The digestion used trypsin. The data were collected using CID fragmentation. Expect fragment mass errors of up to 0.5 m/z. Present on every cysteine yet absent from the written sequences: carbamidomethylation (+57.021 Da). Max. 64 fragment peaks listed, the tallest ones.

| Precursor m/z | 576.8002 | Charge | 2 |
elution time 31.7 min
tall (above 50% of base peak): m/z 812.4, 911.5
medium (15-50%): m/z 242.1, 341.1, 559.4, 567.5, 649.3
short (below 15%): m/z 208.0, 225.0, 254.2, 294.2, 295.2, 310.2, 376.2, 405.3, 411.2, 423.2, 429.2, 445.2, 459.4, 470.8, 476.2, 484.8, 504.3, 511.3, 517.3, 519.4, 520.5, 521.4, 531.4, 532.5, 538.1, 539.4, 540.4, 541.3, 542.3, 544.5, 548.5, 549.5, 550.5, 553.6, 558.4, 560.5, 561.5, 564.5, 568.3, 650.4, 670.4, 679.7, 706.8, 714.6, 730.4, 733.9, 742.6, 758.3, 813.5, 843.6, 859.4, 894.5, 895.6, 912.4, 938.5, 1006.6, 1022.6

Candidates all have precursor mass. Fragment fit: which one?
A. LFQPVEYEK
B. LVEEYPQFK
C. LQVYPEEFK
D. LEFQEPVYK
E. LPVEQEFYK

Pick C, LQVYPEEFK. Matches among the b and y ions: 4 for A, 6 for B, 12 for C, 4 for D and 6 for E.

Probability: 0.99
Fragment ions:
294.2 y2
423.2 y3
649.3 y5
812.4 y6
911.5 y7
520.5 y8^2+
242.1 b2
341.1 b3
504.3 b4
730.4 b6
859.4 b7
1006.6 b8
894.5 y7-NH3
1022.6 y8-NH3
225.0 b2-NH3
476.2 a4
567.5 prec-H2O^2+
650.4 y5 isotope
813.5 y6 isotope
912.4 y7 isotope